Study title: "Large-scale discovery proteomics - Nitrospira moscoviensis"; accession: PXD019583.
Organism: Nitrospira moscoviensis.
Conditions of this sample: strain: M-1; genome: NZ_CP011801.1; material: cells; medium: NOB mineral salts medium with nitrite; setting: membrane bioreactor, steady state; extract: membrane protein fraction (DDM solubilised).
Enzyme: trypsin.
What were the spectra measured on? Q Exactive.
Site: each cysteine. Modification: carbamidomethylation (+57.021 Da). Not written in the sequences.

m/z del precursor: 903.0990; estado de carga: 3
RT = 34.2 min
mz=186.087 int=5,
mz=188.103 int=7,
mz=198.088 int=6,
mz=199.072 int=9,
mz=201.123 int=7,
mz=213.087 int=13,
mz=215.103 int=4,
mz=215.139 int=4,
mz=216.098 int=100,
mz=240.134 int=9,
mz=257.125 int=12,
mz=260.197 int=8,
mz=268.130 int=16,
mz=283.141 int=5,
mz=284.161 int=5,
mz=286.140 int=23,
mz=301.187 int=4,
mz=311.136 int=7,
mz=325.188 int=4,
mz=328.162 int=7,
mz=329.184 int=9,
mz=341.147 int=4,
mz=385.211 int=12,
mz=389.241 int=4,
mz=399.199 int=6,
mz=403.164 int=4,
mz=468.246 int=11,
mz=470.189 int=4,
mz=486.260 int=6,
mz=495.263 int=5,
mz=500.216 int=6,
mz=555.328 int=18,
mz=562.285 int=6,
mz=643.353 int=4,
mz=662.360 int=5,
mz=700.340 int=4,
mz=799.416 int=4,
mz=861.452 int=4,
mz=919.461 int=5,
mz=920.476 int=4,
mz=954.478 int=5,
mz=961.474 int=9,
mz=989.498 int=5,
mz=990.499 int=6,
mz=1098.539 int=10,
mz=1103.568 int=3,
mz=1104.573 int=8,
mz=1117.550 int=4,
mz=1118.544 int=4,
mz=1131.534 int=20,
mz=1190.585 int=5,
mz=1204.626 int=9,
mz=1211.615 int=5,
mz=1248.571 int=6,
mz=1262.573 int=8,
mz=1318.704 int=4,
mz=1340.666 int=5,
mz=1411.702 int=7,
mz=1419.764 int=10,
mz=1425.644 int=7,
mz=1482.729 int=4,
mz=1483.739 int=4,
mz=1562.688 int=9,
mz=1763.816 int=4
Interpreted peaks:
* 216.098 = b2
* 1131.534 = y9
* 329.184 = b3
* 1562.688 = y12
* 199.072 = b2-17
* 1262.573 = y10
* 260.197 = y2
* 1425.644 = y11
* 188.103 = a2
* 198.088 = b2-18
* 662.360 = y5
* 919.461 = y7
* 403.164 = internal-ECL
* 341.147 = internal-PDQ
* 389.241 = y3
* 470.189 = internal-PDQE
* 325.188 = internal-NLP
* 301.187 = a3
Candidate sequences:
1. TNLPDFGTVTVHYMPDQECLELK 90%
Mods: only the fixed ones | Calculated mass: 2706.2669 Da | Intensity explained: 40% | Bond coverage: 10 of 22 | Protein match: NADPH-dependent 7-cyano-7-deazaguanine reductase (queF, A0A0K2G922) | Observed mass: 2706.275 Da | Order not fixed by the main ion series: T1-N2, P4-V11, P15-D16, Q17-E18, C19-L20, L22-K23